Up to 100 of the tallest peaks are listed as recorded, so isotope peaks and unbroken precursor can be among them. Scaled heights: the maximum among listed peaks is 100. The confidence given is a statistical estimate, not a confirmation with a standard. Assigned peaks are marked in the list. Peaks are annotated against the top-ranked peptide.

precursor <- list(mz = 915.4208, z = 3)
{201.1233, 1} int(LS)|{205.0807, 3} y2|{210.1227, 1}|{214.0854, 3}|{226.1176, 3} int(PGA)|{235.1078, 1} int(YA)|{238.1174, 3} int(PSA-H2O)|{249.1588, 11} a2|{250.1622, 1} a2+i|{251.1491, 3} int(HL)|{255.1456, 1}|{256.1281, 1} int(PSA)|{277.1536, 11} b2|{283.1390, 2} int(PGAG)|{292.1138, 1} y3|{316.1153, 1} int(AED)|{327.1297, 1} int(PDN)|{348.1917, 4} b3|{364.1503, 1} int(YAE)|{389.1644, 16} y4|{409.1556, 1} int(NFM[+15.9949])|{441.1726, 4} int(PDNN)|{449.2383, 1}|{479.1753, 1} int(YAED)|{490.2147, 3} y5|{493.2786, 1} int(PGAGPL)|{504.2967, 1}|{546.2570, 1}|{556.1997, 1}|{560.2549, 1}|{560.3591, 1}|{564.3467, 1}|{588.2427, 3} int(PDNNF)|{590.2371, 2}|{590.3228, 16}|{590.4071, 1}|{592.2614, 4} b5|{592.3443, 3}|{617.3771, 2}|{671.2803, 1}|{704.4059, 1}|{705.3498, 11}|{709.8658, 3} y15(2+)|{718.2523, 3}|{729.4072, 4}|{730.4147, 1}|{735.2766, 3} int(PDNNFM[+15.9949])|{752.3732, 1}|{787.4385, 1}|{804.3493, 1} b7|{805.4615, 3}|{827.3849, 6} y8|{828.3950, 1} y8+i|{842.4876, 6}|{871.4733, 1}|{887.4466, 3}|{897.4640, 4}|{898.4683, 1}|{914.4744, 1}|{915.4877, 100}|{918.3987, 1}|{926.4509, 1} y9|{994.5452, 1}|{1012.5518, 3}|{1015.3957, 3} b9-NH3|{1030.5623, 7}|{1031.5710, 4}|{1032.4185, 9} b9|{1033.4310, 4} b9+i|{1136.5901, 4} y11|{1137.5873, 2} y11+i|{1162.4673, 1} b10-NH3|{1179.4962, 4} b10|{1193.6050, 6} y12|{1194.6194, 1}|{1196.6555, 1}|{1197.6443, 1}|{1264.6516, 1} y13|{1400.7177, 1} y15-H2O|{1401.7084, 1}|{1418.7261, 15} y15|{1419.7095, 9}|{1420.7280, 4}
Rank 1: IYAEDPDNNFM[+15.9949]PGAGPLVHLSTPSAD [99%]
PTMs: oxidation on M11
Molecular formula: C120H178N30O42S
Theoretical neutral mass: 2743.2436 Da
Precursor mass error: -1.1 ppm
Matched intensity: 41%
Bonds covered: 16 of 25
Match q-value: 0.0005
Source protein: Methylcrotonoyl-CoA carboxylase subunit alpha, mitochondrial (Mccc1, Q99MR8)
Protein positions: 382-407
Residues whose order the peaks leave open: I1-Y2, E4-D5, P6-D7, P12-G13, P16-L17, H19-S21, A25-D26

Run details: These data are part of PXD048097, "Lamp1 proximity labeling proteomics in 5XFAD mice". The sample material stems from Mus musculus. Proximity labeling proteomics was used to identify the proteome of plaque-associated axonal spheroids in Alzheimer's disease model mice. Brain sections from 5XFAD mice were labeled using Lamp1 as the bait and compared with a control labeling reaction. Protein cleavage by trypsin. The mass spectrometer used was Q Exactive, with HCD as the fragmentation method.